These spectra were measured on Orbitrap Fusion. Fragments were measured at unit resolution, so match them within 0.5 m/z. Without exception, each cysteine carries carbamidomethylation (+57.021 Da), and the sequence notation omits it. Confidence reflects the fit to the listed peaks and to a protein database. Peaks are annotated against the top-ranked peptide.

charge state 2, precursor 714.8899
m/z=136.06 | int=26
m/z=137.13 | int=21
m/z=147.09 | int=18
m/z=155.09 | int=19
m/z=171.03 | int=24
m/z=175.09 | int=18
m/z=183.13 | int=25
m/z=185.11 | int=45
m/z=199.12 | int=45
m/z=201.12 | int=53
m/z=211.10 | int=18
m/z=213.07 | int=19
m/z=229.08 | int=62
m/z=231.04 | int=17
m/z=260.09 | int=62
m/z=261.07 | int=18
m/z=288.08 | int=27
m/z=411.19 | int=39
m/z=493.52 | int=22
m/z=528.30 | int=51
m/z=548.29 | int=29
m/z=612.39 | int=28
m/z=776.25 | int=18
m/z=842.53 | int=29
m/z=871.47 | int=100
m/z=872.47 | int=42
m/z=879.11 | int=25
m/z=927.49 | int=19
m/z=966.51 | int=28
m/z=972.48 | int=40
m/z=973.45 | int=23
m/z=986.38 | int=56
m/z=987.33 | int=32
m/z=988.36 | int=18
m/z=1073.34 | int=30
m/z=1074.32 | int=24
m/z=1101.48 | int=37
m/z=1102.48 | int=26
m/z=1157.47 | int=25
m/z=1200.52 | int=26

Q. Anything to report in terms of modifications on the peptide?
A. Yes, the following: a heavy SILAC label on R12.

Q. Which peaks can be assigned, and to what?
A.
185.11  y1+
411.19  y3+
548.29  y4+
871.47  y7+
972.48  y8+
1101.48  y9+
1200.52  y10+
229.08  b2+
211.10  b2-H2O+
201.12  a2+
872.47  y7+ M+1
973.45  y8+ M+1
1102.48  y9+ M+1

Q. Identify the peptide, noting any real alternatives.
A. EVVETPLLHPER(+10)
How sure: secure

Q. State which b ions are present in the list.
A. b2.

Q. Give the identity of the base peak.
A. What appears at m/z 871.47 is y7+, namely the last 7 residues (PLLHPER), charge 1+.